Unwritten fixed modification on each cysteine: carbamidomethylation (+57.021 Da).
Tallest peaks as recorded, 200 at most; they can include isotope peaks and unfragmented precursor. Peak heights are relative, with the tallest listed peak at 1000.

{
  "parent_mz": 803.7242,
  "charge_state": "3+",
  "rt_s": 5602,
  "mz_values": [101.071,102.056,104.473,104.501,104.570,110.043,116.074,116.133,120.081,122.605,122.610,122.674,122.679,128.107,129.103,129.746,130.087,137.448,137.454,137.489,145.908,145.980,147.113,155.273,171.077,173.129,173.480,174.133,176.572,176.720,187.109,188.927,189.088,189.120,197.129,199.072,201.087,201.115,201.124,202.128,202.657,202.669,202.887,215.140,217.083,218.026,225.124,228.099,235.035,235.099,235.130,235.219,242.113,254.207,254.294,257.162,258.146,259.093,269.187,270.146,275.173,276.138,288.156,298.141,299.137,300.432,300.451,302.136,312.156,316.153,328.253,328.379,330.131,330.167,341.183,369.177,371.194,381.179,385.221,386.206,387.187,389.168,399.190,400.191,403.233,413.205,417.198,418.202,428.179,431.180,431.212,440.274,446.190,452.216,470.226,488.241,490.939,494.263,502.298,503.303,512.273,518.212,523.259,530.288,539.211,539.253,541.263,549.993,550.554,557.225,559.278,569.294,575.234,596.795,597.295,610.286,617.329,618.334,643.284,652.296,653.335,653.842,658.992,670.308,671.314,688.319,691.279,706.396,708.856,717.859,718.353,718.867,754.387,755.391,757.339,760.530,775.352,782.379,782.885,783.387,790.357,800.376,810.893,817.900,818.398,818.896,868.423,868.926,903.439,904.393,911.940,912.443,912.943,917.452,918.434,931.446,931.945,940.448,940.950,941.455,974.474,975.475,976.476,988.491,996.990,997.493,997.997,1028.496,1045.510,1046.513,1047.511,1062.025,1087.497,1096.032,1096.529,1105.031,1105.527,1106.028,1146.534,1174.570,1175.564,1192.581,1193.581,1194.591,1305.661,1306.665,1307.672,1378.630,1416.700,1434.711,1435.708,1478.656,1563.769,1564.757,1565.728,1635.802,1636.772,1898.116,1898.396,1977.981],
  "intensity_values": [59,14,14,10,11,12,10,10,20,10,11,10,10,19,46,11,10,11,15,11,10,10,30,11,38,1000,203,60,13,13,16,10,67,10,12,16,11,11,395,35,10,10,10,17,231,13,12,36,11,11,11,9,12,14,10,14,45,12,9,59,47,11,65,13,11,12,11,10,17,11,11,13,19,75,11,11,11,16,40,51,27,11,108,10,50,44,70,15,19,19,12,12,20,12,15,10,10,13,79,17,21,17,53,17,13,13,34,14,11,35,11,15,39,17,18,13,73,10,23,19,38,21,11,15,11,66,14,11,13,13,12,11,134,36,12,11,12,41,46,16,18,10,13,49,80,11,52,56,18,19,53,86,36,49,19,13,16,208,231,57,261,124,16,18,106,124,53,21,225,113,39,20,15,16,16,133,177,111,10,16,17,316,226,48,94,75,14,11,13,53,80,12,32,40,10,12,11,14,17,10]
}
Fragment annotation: 147.113 -> y1 | 275.173 -> y2 | 403.233 -> y3 | 502.298 -> y4 | 617.329 -> y5 | 754.387 -> y6 | 917.452 -> y7 | 974.474 -> y8 | 1045.510 -> y9 | 523.259 -> y9(2+) | 1192.581 -> y10 | 596.795 -> y10(2+) | 1305.661 -> y11 | 653.335 -> y11(2+) | 1434.711 -> y12 | 717.859 -> y12(2+) | 782.379 -> y13(2+) | 817.900 -> y14(2+) | 868.423 -> y15(2+) | 911.940 -> y16(2+) | 940.448 -> y17(2+) | 996.990 -> y18(2+) | 1105.031 -> y20(2+) | 201.124 -> b2 | 288.156 -> b3 | 417.198 -> b4 | 530.288 -> b5 | 1435.708 -> b14 | 129.103 -> y1-H2O | 130.087 -> y1-NH3 | 257.162 -> y2-H2O | 258.146 -> y2-NH3 | 385.221 -> y3-H2O | 386.206 -> y3-NH3 | 1028.496 -> y9-NH3 | 1174.570 -> y10-H2O | 1175.564 -> y10-NH3 | 1416.700 -> y12-H2O | 708.856 -> y12-H2O(2+) | 931.446 -> y17-H2O(2+) | 931.945 -> y17-NH3(2+) | 1096.032 -> y20-H2O(2+) | 270.146 -> b3-H2O | 399.190 -> b4-H2O | 512.273 -> b5-H2O | 569.294 -> b6-H2O | 173.129 -> a2 | 171.077 -> internal ST-H2O | 187.109 -> internal VS | 189.088 -> internal ST | 199.072 -> internal SE-H2O | 201.087 -> internal AE | 217.083 -> internal SE | 259.093 -> internal EE | 276.138 -> internal FAG | 298.141 -> internal VSE-H2O | 302.136 -> internal TAE | 312.156 -> internal SEL-H2O | 316.153 -> internal VSE | 330.131 -> internal AEE | 330.167 -> internal SEL | 387.187 -> internal SELG | 389.168 -> internal STAE | 431.180 -> internal TAEE | 101.071 -> Q immonium | 102.056 -> E immonium | 120.081 -> F immonium | 174.133 -> a2 isotope | 202.128 -> b2 isotope | 400.191 -> b4-H2O isotope | 418.202 -> b4 isotope | 503.303 -> y4 isotope | 597.295 -> y10(2+) isotope | 618.334 -> y5 isotope | 653.842 -> y11(2+) isotope | 755.391 -> y6 isotope | 782.885 -> y13(2+) isotope | 783.387 -> y13(2+) 2nd isotope | 818.398 -> y14(2+) isotope | 818.896 -> y14(2+) 2nd isotope | 868.926 -> y15(2+) isotope | 912.443 -> y16(2+) isotope | 912.943 -> y16(2+) 2nd isotope | 940.950 -> y17(2+) isotope | 941.455 -> y17(2+) 2nd isotope | 975.475 -> y8 isotope | 976.476 -> y8 2nd isotope | 997.493 -> y18(2+) isotope | 997.997 -> y18(2+) 2nd isotope | 1046.513 -> y9 isotope | 1047.511 -> y9 2nd isotope | 1096.529 -> y20-H2O(2+) isotope | 1105.527 -> y20(2+) isotope | 1106.028 -> y20(2+) 2nd isotope | 1193.581 -> y10 isotope | 1194.591 -> y10 2nd isotope | 1306.665 -> y11 isotope | 1307.672 -> y11 2nd isotope
Candidate sequences:
1. TVSELGSTAEEIFAGYHDVQQK (high)
Molecular formula: C105H161N27O38; Theoretical neutral mass: 2408.1496 Da; Share of listed intensity explained: 80%; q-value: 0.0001; Source protein: Glutamate synthase domain-containing protein (DVU_0671, Q72EA7); Location: 447-468; Order taken from the database: T1-V2

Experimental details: This one is from Nitratidesulfovibrio vulgaris str. Hildenborough. Experimental condition: strain: Hildenborough DSM 644; material: whole cell pellet; treatment: no sulfamethoxazole; dose: 0 µM; medium: hydrogen, acetate, sulfate; time: day 31, late stationary phase; extract: tryptic digest of crude extract. Proteolytic enzyme: trypsin. Run on Orbitrap Fusion, fragmented with HCD.